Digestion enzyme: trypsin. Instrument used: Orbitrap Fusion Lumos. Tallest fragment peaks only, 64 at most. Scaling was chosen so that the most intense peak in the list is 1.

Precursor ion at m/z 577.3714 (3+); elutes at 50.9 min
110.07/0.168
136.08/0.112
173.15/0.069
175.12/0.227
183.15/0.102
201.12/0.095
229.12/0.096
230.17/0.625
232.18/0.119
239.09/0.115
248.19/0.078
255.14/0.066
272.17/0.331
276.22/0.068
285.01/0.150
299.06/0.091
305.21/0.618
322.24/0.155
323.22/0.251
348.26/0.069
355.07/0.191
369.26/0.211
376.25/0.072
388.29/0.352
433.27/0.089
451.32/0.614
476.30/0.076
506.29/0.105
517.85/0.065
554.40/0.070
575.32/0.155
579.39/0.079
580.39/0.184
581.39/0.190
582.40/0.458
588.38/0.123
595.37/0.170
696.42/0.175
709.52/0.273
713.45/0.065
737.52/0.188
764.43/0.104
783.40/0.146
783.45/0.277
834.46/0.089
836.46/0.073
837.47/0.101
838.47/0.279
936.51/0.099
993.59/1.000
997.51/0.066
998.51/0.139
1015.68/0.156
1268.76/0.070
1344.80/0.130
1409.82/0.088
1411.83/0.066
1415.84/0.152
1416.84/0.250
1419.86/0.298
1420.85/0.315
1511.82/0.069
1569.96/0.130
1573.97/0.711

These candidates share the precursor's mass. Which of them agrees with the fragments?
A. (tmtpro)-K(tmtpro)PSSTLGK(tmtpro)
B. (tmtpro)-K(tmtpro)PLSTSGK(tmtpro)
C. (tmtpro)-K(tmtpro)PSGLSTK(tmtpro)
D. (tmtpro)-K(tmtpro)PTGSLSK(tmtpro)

(tmtpro)-K(tmtpro)PLSTSGK(tmtpro) (B).

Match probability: 0.99
Identified fragments: 993.59 y7+ | 305.21 whole tag | 451.32 y1+ | 783.45 y5+ | 709.52 a1+ | 369.26 b1++ | 737.52 b1+ | 696.42 y4+ | 595.37 y3+ | 517.85 b4++